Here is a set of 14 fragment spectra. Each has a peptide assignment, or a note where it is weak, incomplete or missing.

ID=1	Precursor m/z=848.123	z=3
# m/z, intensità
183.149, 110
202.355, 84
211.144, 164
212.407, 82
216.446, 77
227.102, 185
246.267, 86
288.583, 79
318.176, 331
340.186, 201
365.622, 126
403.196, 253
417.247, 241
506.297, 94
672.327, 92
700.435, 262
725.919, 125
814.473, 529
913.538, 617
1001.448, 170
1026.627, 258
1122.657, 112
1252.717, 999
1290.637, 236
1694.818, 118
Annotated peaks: [(1252.72, "y12"), (913.54, "y9"), (814.47, "y8"), (318.18, "y3"), (700.44, "y7"), (1026.63, "y10"), (403.20, "b4-H2O"), (417.25, "y4"), (1290.64, "b12"), (340.19, "PEI internal"), (227.10, "PE internal")]
Ranked matches:
1) YGISIGQLESQNPEIVNGLIVGNK | 0.90

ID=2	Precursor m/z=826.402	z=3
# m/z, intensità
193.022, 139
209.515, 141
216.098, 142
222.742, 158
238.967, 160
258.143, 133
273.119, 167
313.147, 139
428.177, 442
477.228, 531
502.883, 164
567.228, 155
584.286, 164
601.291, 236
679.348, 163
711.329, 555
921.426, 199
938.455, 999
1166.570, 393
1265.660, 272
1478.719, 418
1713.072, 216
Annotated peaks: [(938.46, "y8"), (711.33, "y6"), (477.23, "y4"), (428.18, "PSQD internal"), (1478.72, "y13"), (1166.57, "y10"), (601.29, "b6"), (921.43, "y8-NH3"), (273.12, "b3"), (216.10, "SQ internal"), (313.15, "PSQ internal"), (258.14, "y2-H2O")]
Ranked matches:
1) GSQTNLLGNNPSQDLINSFSNEK | 0.90

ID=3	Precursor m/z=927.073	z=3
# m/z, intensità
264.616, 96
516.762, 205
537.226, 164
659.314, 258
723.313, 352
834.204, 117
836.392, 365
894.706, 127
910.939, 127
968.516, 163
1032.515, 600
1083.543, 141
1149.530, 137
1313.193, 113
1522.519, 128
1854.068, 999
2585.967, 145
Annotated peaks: [(1032.52, "y8"), (836.39, "y6"), (723.31, "y5"), (659.31, "y5-CH4SO"), (516.76, "y8^2"), (537.23, "y4"), (968.52, "y8-CH4SO"), (1083.54, "y9-CH4SO")]
Ranked matches:
1) GSETQSTSNYDDLYADPVLWM[Oxidation]DQK | 0.60

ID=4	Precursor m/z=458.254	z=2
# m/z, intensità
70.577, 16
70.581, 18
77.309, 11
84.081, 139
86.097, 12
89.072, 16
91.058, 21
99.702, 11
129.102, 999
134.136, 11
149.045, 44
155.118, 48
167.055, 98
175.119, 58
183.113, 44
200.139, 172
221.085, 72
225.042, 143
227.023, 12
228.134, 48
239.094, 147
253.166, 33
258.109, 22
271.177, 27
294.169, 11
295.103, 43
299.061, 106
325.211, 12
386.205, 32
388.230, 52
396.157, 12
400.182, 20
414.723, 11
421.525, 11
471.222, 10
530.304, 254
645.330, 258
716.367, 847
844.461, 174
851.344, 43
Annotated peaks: [(716.37, "y8"), (645.33, "y7"), (530.30, "y6"), (844.46, "y9"), (200.14, "b2"), (84.08, "Imm-K-NH3"), (175.12, "y1"), (388.23, "y4"), (183.11, "b2-NH3"), (253.17, "b3-H2O"), (386.21, "b4"), (271.18, "b3"), (258.11, "ADA internal")]
Ranked matches:
1) AKADAAAAAR | 0.99

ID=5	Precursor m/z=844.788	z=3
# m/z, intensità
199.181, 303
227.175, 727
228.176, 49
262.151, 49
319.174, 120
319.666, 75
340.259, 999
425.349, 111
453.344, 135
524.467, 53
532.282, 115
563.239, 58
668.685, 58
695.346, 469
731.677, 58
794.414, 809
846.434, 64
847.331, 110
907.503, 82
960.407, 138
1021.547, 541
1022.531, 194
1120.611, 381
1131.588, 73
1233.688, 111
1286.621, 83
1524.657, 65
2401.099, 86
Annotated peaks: [(340.26, "b3"), (794.41, "y7"), (227.18, "b2"), (1021.55, "y9"), (695.35, "y6"), (1120.61, "y10"), (199.18, "a2"), (453.34, "b4"), (319.17, "y3"), (532.28, "y5"), (1233.69, "y11"), (425.35, "a4"), (907.50, "y8"), (846.43, "y15-H2O^2"), (262.15, "y2")]
Ranked matches:
1) ILLIPDASQSNM[Oxidation]IVNIVYNVGSR | 0.99

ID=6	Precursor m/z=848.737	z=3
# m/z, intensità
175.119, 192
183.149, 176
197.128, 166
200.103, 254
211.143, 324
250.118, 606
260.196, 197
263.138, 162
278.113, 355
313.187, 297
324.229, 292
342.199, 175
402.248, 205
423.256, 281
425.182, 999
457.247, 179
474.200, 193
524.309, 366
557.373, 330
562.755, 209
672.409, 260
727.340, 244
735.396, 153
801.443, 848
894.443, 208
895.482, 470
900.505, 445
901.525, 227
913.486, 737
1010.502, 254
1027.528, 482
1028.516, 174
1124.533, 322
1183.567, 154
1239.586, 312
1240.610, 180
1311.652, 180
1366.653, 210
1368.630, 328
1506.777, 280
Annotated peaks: [(425.18, "b3"), (250.12, "a2"), (895.48, "y8"), (524.31, "y4"), (278.11, "b2"), (1368.63, "y12"), (1239.59, "y11"), (313.19, "LAQ internal"), (423.26, "y3"), (1010.50, "y9"), (260.20, "y2"), (474.20, "YFY internal")]
Ranked matches:
1) NYFYYLAQIEDNDGSNITYLK | 0.90

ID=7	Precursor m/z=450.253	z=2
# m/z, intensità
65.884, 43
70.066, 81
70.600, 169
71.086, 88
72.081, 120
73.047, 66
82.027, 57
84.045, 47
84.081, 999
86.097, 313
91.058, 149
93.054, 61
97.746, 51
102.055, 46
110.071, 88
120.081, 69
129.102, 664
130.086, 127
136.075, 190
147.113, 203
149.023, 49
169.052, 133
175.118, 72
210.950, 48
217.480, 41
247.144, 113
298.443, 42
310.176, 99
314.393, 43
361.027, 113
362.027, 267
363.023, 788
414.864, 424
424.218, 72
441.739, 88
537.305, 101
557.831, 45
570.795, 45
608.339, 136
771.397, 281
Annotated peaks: [(84.08, "Imm-K-NH3"), (129.10, "y1-H2O"), (86.10, "Imm-L/I"), (771.40, "y6"), (147.11, "y1"), (136.08, "Imm-Y"), (608.34, "y5"), (130.09, "y1-NH3"), (537.31, "y4"), (310.18, "y2"), (441.74, "prec-NH3^2"), (424.22, "y3")]
Ranked matches:
1) KYALNYK | 0.99

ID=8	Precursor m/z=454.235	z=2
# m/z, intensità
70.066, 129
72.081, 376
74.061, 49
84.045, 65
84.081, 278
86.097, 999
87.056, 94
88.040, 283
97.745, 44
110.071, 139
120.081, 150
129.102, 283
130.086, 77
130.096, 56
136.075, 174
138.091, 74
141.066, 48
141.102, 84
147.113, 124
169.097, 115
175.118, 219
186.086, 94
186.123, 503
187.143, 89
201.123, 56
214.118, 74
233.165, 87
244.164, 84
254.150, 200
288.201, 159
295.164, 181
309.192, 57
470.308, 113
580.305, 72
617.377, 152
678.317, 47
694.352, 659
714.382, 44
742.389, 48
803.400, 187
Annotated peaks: [(86.10, "Imm-L/I"), (694.35, "y5"), (186.12, "a2"), (72.08, "Imm-V"), (175.12, "y1"), (136.08, "Imm-Y"), (288.20, "y2"), (87.06, "a1"), (214.12, "b2"), (580.31, "y4"), (84.05, "Imm-E-H2O")]
Ranked matches:
1) NVNEYLR | 0.95

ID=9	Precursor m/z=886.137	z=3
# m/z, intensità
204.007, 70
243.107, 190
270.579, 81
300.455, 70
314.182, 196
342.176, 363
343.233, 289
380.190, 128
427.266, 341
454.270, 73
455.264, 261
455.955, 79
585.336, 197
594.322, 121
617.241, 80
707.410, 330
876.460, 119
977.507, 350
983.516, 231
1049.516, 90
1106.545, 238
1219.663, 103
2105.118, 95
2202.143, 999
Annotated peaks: [(2202.14, "y19"), (342.18, "b5"), (977.51, "y8"), (427.27, "a6"), (343.23, "y3"), (455.26, "b6"), (1106.55, "y9"), (585.34, "y5"), (314.18, "a5"), (243.11, "b4"), (380.19, "PPNA internal"), (594.32, "PPNATL internal"), (876.46, "y7"), (2105.12, "y18"), (454.27, "y4-NH3")]
Ranked matches:
1) GAGGVIPPNATLIFEIETYQNQPVK | 0.90

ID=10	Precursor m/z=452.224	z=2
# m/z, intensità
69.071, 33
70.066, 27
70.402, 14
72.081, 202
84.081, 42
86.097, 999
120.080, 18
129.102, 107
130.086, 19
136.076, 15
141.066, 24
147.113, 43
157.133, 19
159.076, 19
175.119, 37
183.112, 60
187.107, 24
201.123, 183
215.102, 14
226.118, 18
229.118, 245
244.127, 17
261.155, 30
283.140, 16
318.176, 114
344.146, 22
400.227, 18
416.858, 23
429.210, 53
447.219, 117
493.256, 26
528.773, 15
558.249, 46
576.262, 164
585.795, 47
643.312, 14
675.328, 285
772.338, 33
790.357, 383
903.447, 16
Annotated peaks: [(86.10, "Imm-L/I"), (790.36, "y7"), (675.33, "y6"), (229.12, "b2"), (72.08, "Imm-V"), (201.12, "a2"), (576.26, "y5"), (447.22, "y4"), (318.18, "y3"), (129.10, "y1-H2O"), (429.21, "y4-H2O"), (558.25, "y5-H2O"), (147.11, "y1"), (84.08, "Imm-K-NH3"), (261.16, "y2"), (187.11, "DV-CO internal"), (344.15, "DVE internal"), (130.09, "y1-NH3"), (244.13, "y2-NH3"), (215.10, "DV internal")]
Ranked matches:
1) IDVEEGNK | 0.99

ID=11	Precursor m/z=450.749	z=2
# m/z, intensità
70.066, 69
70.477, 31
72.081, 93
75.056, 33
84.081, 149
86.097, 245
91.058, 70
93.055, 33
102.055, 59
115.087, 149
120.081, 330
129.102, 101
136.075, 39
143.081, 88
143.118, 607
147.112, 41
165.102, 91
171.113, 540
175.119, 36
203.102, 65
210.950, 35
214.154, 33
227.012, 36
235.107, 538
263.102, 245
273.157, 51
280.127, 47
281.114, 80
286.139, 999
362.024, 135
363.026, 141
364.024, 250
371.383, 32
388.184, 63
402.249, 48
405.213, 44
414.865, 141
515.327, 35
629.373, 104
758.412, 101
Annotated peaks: [(86.10, "Imm-L/I"), (115.09, "a2"), (629.37, "y5"), (758.41, "y6"), (143.08, "b2"), (102.06, "Imm-E"), (402.25, "y3"), (175.12, "y1"), (515.33, "y4")]
Ranked matches:
1) AAENLNIR | 0.90

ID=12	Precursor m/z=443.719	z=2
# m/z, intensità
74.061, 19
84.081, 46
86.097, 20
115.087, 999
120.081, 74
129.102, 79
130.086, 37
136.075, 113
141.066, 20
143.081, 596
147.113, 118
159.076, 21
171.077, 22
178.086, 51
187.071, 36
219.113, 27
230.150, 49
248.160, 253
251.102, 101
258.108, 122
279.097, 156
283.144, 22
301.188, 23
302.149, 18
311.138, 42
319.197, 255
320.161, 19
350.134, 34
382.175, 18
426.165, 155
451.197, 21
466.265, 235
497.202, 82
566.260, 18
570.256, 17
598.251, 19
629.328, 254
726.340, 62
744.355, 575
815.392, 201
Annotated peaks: [(115.09, "a2"), (143.08, "b2"), (744.36, "y6"), (319.20, "y3"), (629.33, "y5"), (248.16, "y2"), (466.27, "y4"), (815.39, "y7"), (279.10, "DY internal"), (426.17, "DYF internal"), (258.11, "b3"), (147.11, "y1"), (136.08, "Imm-Y"), (251.10, "DY-CO internal"), (497.20, "ADYF internal"), (129.10, "y1-H2O"), (120.08, "Imm-F"), (726.34, "y6-H2O"), (230.15, "y2-H2O"), (84.08, "Imm-K-NH3"), (311.14, "YF internal"), (130.09, "y1-NH3"), (187.07, "AD internal"), (350.13, "ADY internal"), (219.11, "FA internal"), (301.19, "y3-H2O"), (283.14, "YF-CO internal"), (159.08, "AD-CO internal"), (320.16, "FAT internal"), (74.06, "Imm-T"), (382.18, "YFA internal"), (302.15, "FAT-H2O internal")]
Ranked matches:
1) AADYFATK | 0.99

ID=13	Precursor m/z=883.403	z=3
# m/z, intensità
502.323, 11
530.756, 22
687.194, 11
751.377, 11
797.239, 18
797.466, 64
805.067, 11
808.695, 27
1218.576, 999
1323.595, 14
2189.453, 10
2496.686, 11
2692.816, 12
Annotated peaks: [(1218.58, "y21^2")]
Ranked matches:
1) [Gln->pyro-Glu]-QTHQPSPWMNDYGQFSIM[Oxidation]PVTGK | 0.35
2) [Gln->pyro-Glu]-QTHQPSPWM[Oxidation]NDYGQFSIMPVTGK | 0.25
These differ only in where the modification sits.

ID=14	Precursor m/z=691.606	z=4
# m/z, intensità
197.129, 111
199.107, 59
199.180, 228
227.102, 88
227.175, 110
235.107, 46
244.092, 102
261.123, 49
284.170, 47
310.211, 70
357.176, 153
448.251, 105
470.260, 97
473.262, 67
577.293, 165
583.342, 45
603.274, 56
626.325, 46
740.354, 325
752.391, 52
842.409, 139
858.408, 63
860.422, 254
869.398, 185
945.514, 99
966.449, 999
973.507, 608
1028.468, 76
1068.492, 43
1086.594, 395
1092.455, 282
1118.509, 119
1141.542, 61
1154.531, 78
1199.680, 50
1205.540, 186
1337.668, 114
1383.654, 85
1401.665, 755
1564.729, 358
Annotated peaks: [(1401.67, "y12"), (973.51, "b9"), (1086.59, "b10"), (1564.73, "y13"), (1092.46, "y9"), (860.42, "b8"), (199.18, "LL-CO internal"), (1205.54, "y10"), (842.41, "b8-H2O"), (1337.67, "y12-CH4SO"), (197.13, "PV internal"), (227.18, "LL internal"), (244.09, "EN internal"), (945.51, "a9"), (1383.65, "y12-H2O"), (1028.47, "y9-CH4SO"), (310.21, "PVI internal"), (1141.54, "y10-CH4SO"), (603.27, "y10^2"), (1199.68, "b11"), (261.12, "YP internal"), (284.17, "y2"), (626.33, "b6"), (235.11, "FS internal")]
Ranked matches:
1) VSARPDFSLLIYPVISM[Oxidation]ENETTHK | 0.90

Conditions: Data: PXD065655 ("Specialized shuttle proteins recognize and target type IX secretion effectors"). The biological material was derived from Flavobacterium johnsoniae. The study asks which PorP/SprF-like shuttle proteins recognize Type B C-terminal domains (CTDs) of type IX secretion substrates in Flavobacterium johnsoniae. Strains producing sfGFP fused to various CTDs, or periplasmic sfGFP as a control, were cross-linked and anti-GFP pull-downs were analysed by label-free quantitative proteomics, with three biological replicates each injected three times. Enzyme used for proteolysis: trypsin. Data were collected on Q Exactive Plus. Multiply charged fragments may be listed at their singly charged m/z, since the data were charge-deconvoluted.